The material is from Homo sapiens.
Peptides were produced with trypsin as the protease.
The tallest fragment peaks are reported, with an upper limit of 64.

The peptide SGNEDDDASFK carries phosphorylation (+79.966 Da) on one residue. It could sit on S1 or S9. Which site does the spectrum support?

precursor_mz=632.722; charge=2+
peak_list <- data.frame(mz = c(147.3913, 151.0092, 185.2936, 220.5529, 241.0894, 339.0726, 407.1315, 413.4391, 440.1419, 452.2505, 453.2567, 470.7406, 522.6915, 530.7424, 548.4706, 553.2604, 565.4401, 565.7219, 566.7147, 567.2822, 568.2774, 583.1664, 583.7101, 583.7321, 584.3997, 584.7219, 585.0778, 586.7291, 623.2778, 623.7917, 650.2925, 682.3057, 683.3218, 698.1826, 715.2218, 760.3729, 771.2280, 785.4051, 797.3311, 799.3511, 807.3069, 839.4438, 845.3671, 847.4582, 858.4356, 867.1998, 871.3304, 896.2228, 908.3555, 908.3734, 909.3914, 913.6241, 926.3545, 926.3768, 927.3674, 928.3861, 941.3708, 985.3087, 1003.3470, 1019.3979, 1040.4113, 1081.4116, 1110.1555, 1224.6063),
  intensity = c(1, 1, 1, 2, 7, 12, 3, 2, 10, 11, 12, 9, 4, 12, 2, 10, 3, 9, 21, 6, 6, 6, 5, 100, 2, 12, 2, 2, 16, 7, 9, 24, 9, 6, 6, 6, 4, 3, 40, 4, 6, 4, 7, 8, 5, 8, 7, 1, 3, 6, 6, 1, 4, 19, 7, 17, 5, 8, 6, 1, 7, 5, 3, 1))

A modification at S1 accounts for y6 at 682.3057, y7 at 797.3311 and y8 at 926.3768, whereas one at S9 does not. The site is S1: S(ph)GNEDDDASFK.

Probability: 99%
Peak assignments: precursor-98(2+) (583.7321), y7 (797.3311), y6 (682.3057), y8 (926.3768), b3 (339.0726), y4 (452.2505), b8-17 (867.1998), b3-98 (241.0894), y9 (1040.4113), b7-98 (715.2218), y5 (567.2822), y8-18 (908.3555)